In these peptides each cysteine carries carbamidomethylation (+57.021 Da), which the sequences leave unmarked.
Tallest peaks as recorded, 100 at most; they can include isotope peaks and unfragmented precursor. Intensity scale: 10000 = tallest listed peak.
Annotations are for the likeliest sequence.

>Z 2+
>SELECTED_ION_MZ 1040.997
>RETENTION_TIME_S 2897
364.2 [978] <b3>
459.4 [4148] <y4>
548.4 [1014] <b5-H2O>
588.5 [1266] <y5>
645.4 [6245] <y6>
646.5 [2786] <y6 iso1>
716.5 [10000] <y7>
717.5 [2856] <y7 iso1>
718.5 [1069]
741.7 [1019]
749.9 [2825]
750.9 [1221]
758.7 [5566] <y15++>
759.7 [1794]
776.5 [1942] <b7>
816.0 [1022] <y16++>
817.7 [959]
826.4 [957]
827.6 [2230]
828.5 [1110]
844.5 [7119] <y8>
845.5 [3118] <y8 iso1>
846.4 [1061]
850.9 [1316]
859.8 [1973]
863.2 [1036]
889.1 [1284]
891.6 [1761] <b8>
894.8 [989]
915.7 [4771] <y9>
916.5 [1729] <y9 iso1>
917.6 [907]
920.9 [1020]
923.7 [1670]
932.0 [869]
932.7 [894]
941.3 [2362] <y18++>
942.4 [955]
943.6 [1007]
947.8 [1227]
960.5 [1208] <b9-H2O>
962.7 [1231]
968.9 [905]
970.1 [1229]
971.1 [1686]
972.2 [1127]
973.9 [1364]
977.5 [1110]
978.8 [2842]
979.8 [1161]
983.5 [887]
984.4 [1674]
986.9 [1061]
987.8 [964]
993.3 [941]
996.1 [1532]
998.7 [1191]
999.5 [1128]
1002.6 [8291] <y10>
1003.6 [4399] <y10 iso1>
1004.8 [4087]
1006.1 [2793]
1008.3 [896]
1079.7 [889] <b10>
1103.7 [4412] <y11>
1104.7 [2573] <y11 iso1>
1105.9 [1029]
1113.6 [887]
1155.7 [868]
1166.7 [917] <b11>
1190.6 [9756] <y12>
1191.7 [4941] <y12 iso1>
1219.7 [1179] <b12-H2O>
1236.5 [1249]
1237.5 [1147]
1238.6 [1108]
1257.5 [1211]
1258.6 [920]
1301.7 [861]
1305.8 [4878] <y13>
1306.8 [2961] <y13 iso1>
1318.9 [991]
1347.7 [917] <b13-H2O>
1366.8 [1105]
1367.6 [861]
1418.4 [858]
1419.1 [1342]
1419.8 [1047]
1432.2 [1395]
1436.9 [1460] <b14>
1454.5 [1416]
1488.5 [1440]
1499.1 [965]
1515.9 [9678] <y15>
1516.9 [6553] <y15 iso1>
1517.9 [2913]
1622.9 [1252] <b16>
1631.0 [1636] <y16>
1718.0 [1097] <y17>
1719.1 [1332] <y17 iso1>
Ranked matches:
1. SLYSDPLDSTSAQAGEGVQR (0.99)
Modifications: none | Calculated mass: 2079.9709 Da | Bond coverage: 14 of 19 | Termini: one end was not made by the enzyme | Order not shown by the fragments: S1-L2, P6-L7, G17-R20

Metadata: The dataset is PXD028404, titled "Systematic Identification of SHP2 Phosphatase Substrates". Organism(s): Homo sapiens. The study identifies direct substrates of the tyrosine phosphatase SHP2 (PTPN11) by combining three phosphoproteomic experiments in SHP2-knockout HEK293 cells re-expressing wild-type or substrate-trapping (C459S/D425A) SHP2 after EGF stimulation. The experiments are pull-down of the trapping mutant complex, global phosphotyrosine profiling, and an in vitro dephosphorylation assay of vanadate-released trapped substrates. DOK1 pull-downs were used for validation. Experimental condition: strain: HEK293 SHP2 knockout; material: cells; genotype: SHP2 C459S/D425A substrate-trapping mutant; treatment: EGF. The peptides result from digestion with trypsin. For these measurements the instrument was LTQ Orbitrap Velos and fragmentation was done by CID. Low-resolution MS/MS; allow 0.5 m/z on fragment masses.